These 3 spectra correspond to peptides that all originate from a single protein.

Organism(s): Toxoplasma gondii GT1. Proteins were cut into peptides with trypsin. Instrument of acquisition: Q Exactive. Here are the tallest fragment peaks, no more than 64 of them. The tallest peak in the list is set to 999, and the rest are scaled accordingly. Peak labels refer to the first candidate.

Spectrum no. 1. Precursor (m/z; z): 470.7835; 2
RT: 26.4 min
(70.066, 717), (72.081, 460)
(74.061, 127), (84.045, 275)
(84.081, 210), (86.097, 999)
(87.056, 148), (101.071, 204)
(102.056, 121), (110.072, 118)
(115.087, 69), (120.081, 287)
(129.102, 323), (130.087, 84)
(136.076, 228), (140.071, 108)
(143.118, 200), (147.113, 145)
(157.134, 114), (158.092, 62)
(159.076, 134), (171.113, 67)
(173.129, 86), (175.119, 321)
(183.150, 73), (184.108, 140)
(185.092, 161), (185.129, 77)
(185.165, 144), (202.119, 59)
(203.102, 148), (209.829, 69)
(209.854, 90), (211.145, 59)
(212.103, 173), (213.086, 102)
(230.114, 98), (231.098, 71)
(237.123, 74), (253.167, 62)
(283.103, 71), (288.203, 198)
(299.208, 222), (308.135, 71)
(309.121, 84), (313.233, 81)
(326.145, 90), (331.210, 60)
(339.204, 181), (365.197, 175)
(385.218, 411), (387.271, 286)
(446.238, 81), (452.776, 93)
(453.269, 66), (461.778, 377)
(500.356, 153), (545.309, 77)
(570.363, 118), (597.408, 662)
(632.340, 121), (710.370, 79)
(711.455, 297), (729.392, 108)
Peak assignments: 175.119 = y1; 288.203 = y2; 387.271 = y3; 500.356 = y4; 597.408 = y5; 299.208 = y5++; 711.455 = y6; 230.114 = b2; 158.092 = y1-NH3; 212.103 = b2-H2O; 213.086 = b2-NH3; 326.145 = b3-H2O; 101.071 = a1; 202.119 = a2; 461.778 = precursor-H2O++; 183.150 = internal-PL-CO; 211.145 = internal-PL; 70.066 = imm. P; 72.081 = imm. V; 74.061 = imm. T; 84.045 = imm. Q-NH3; 86.097 = imm. L/I; 87.056 = imm. N
Peptide: QTNPLVIR (very high, 99%)

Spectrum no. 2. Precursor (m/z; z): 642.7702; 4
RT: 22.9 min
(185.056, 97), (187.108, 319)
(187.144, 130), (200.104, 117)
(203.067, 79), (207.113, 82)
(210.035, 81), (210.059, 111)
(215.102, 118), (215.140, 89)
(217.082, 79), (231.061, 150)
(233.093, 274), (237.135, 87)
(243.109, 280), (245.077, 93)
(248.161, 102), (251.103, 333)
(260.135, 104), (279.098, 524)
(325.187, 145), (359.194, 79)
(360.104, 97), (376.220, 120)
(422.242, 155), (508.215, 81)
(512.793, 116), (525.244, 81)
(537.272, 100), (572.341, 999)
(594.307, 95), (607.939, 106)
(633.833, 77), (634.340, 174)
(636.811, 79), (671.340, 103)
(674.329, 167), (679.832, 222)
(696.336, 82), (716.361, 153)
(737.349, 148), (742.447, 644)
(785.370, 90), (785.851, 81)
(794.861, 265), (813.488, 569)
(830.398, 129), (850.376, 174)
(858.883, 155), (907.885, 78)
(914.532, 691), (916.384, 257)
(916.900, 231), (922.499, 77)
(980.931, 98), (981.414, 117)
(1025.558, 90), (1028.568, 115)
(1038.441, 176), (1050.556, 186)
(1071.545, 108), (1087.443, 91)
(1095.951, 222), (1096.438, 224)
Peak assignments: 422.242 = y3; 537.272 = y4; 674.329 = y5; 679.832 = y12++; 737.349 = y13++; 794.861 = y14++; 858.883 = y15++; 980.931 = y17++; 1038.441 = y18++; 1095.951 = y19++; 279.098 = b2; 260.135 = y4-H2O++; 785.370 = y6-NH3; 785.851 = y14-H2O++; 850.376 = y15-NH3++; 907.885 = y16-NH3++; 1087.443 = y19-NH3++; 251.103 = a2; 360.104 = internal-DDE
Peptide: YDVDDEDQDDSGRANAQHDFQK (very high, 99%)
Further peaks fit a co-eluting peptide: GNAQTAGLPVQTK, 2+, precursor 642.85. Ions: 243.109 = b3; 248.161 = y2; 376.220 = y3; 572.341 = y5; 742.447 = y7; 813.488 = y8; 914.532 = y9

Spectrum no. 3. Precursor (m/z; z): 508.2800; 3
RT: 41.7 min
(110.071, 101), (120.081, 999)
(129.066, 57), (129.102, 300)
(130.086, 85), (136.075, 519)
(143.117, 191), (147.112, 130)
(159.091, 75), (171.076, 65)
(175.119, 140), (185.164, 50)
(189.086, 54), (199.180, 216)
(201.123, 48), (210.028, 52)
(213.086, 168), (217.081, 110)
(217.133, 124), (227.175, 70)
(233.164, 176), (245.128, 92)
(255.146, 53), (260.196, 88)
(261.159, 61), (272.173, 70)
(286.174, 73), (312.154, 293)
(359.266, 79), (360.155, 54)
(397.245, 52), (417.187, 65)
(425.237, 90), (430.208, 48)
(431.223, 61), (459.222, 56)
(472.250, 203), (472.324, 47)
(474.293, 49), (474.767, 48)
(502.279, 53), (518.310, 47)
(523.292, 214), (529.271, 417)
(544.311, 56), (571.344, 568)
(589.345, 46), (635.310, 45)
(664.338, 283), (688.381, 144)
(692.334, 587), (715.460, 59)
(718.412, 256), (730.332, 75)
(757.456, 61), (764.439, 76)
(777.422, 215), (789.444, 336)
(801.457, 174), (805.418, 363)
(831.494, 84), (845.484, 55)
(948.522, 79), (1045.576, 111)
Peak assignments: 147.112 = y1; 260.196 = y2; 359.266 = y3; 474.293 = y4; 571.344 = y5; 286.174 = y5++; 718.412 = y6; 831.494 = y7; 472.250 = b4; 529.271 = b5; 692.334 = b6; 805.418 = b7; 129.102 = y1-H2O; 130.086 = y1-NH3; 120.081 = b2-NH3++; 664.338 = a6; 777.422 = a7; 502.279 = precursor-H2O+++; 189.086 = internal-TD-CO; 201.123 = internal-VT; 213.086 = internal-PD; 217.081 = internal-TD; 217.133 = internal-FP-CO; 233.164 = internal-LF-CO; 245.128 = internal-FP; 261.159 = internal-LF; 312.154 = internal-PDV; 360.155 = internal-FPD; 425.237 = internal-PDVL; 459.222 = internal-FPDV; 136.075 = imm. Y
Peptide: RVTDGYLFPDVLK (very high, 99%)

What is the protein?
Prolyl endopeptidase (TGGT1_286120, S7W343).

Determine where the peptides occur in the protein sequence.
RVTDGYLFPDVLK (258-270), YDVDDEDQDDSGRANAQHDFQK (291-312), QTNPLVIR (780-787).

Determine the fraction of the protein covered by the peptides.
43 of 825 residues covered (5%).